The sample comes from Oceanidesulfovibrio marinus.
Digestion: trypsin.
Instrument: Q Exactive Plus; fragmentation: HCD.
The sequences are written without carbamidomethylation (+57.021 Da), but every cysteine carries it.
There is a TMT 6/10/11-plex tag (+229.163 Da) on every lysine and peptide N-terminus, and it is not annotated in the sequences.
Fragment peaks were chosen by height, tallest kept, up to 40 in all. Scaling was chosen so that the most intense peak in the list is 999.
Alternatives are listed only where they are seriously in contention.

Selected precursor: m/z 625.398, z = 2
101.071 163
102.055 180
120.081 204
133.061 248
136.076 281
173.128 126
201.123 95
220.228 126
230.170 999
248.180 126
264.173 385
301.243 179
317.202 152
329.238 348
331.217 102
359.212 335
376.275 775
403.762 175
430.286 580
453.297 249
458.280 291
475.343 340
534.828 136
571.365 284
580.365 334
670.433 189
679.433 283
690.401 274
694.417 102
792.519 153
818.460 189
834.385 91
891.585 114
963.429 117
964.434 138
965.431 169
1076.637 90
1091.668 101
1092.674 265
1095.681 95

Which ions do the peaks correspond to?
| m/z | ion |
|---|---|
| 376.275 | y1 +K |
| 580.365 | y3 +GF |
| 679.433 | y4 +V |
| 792.519 | y5 +I |
| 891.585 | y6 +V |
| 359.212 | b1 +E |
| 458.280 | b2 +V |
| 571.365 | b3 +I |
| 670.433 | b4 +V |
| 331.217 | a1 |
| 430.286 | a2 |
| 102.055 | imm E |
| 120.081 | imm F |
| 230.170 | tag ion |

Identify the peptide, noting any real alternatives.
EVIVGFK (99%)

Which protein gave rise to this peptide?
CoA-binding protein (E8L03_07870, A0ABX6NE19), residues 589 to 595 (not unique: other genes encoding it, 1).